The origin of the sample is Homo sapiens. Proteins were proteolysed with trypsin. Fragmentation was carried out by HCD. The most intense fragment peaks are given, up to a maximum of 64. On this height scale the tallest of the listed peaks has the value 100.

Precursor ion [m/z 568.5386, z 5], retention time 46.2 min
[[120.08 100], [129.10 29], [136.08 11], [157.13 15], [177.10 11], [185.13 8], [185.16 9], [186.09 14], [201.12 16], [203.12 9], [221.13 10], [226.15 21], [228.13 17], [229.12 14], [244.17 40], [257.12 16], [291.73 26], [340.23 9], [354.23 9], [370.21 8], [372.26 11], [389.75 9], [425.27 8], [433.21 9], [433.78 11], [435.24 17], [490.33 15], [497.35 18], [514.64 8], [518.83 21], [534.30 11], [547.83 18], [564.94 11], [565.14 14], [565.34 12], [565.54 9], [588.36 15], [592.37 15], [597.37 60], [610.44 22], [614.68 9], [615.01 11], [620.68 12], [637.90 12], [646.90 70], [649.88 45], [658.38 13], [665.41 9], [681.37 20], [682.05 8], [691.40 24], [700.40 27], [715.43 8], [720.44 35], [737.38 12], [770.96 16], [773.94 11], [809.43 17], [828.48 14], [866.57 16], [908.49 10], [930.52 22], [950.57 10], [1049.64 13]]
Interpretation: RKLVINAALGFDTFVVMRHGLKKPK
Probability: 99%
Close rivals: none in contention
Mods: none
Theoretical neutral mass: 2837.6578 Da
Mass error: -0.4 ppm
Share of listed intensity explained: 73%
Bonds covered: 14 of 24
From protein: Ubiquitin-like modifier-activating enzyme ATG7 (ATG7, O95352)
Species: Homo sapiens
Precursor neutral mass: 2837.657 Da
Residues whose order the peaks leave open: R1-V4, N6-A7, M17-K22, P24-K25
Fragment matches: 244.17 (y_2), 372.26 (y_3), 547.83 (y_9++), 597.37 (y_10++), 646.90 (y_11++), 720.44 (y_12++), 770.96 (y_13++), 828.48 (y_14++), 930.52 (y_16++), 620.68 (y_16+++), 658.38 (y_17+++), 682.05 (y_18+++), 497.35 (b_4), 610.44 (b_5), 433.78 (b_8++), 490.33 (b_9++), 518.83 (b_10++), 592.37 (b_11++), 649.88 (b_12++), 700.40 (b_13++), 773.94 (b_14++), 129.10 (y_1-H2O), 226.15 (y_2-H2O), 354.23 (b_6-NH3++), 389.75 (b_7-NH3++), 425.27 (b_8-NH3++), 691.40 (b_13-H2O++), 564.94 (p-H2O^5), 565.14 (p-NH3^5), 157.13 (int AL-CO), 185.13 (int AL), 186.09 (int NA), 228.13 (int IN), 257.12 (int NAA), 370.21 (int INAA), 433.21 (int LGFD), 120.08 (immonium F), 565.34 (p-NH3^5 M+1), 565.54 (p-NH3^5 M+2)